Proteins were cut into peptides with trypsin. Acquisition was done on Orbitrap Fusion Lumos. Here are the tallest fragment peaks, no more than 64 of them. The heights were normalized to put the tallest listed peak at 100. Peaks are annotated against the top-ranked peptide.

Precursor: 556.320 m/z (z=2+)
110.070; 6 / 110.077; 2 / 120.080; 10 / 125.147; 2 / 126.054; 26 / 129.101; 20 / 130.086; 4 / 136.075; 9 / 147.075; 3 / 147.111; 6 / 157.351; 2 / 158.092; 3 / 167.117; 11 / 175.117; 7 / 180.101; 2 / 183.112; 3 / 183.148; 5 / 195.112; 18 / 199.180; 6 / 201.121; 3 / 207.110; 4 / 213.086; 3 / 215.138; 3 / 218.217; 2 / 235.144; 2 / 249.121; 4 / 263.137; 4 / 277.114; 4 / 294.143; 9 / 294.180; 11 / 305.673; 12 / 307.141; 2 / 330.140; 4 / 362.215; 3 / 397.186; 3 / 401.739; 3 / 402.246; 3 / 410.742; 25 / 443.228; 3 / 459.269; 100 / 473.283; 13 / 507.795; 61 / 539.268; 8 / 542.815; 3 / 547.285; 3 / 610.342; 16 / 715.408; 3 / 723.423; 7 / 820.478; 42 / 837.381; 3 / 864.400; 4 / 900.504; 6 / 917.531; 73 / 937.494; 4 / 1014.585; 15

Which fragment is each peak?
175.117: y1 +R
402.246: y3 +IN
473.283: y4 +A
610.342: y5 +H
305.673: y5++
723.423: y6 +I
362.215: y6++
820.478: y7 +P
410.742: y7++
917.531: y8 +P
459.269: y8++
1014.585: y9 +P
507.795: y9++
195.112: b2 +PP
158.092: y1-NH3
900.504: y8-NH3
167.117: a2
110.070: Imm-H

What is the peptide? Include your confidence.
PPPPIHAINR (99%)

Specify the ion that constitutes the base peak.
m/z 459.269 corresponds to y8++, i.e. the last 8 residues (PPIHAINR), charge 2+.